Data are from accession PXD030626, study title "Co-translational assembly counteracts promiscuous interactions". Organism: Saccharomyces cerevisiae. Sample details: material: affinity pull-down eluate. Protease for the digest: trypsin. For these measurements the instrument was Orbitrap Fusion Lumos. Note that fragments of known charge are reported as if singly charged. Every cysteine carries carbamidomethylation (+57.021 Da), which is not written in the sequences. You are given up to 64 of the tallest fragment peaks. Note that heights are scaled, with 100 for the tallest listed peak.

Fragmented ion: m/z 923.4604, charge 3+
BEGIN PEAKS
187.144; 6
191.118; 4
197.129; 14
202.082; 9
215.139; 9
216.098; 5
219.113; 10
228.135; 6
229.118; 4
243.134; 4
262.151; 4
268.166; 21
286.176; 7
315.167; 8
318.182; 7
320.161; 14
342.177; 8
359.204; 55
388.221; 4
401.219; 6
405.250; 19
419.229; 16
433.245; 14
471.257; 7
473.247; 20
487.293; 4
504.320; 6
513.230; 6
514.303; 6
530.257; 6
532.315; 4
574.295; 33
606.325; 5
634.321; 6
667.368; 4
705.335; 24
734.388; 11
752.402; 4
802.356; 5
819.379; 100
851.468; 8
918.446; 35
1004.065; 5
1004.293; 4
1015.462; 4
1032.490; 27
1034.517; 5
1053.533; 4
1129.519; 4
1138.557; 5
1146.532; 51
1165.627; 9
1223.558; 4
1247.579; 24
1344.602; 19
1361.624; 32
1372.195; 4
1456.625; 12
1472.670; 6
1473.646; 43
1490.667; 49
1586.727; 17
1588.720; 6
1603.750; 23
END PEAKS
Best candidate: LTAFVYGVSNIIENTNNVNMTNPSR
Reliability: 99%
Monoisotopic mass: 2767.3599 Da
Precursor mass error: -0.2 ppm
Explained intensity: 88%
Bonds covered: 19 of 24
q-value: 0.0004
Protein's organism: Saccharomyces cerevisiae
Stretches of unproven order: L1-T2, Y6-G7, S9-I11, S24-R25
Ion assignments:
BEGIN PEAKS
187.144; 6 "a2"
191.118; 4 "int. AF-CO"
197.129; 14 "b2-H2O"
202.082; 9 "int. SN"
215.139; 9 "b2"
216.098; 5 "int. NT"
219.113; 10 "int. AF"
228.135; 6 "int. NI"
229.118; 4 "?"
243.134; 4 "int. IE"
262.151; 4 "y2"
268.166; 21 "b3-H2O"
286.176; 7 "b3"
315.167; 8 "int. SNI"
318.182; 7 "int. AFV"
320.161; 14 "int. TAF"
342.177; 8 "y3-NH3"
359.204; 55 "y3"
388.221; 4 "?"
401.219; 6 "?"
405.250; 19 "a4"
419.229; 16 "int. TAFV"
433.245; 14 "b4"
471.257; 7 "?"
473.247; 20 "y4"
487.293; 4 "?"
504.320; 6 "a5"
513.230; 6 "?"
514.303; 6 "b5-H2O"
530.257; 6 "?"
532.315; 4 "b5"
574.295; 33 "y5"
606.325; 5 "?"
634.321; 6 "?"
667.368; 4 "?"
705.335; 24 "y6"
734.388; 11 "b7-H2O"
752.402; 4 "b7"
802.356; 5 "y7-NH3"
819.379; 100 "y7"
851.468; 8 "b8"
918.446; 35 "y8"
1004.065; 5 "?"
1004.293; 4 "?"
1015.462; 4 "y9-NH3"
1032.490; 27 "y9"
1034.517; 5 "?"
1053.533; 4 "?"
1129.519; 4 "?"
1138.557; 5 "?"
1146.532; 51 "y10"
1165.627; 9 "b11"
1223.558; 4 "?"
1247.579; 24 "y11"
1344.602; 19 "y12-NH3"
1361.624; 32 "y12"
1372.195; 4 "?"
1456.625; 12 "?"
1472.670; 6 "?"
1473.646; 43 "y13-NH3"
1490.667; 49 "y13"
1586.727; 17 "y14-NH3"
1588.720; 6 "?"
1603.750; 23 "y14"
END PEAKS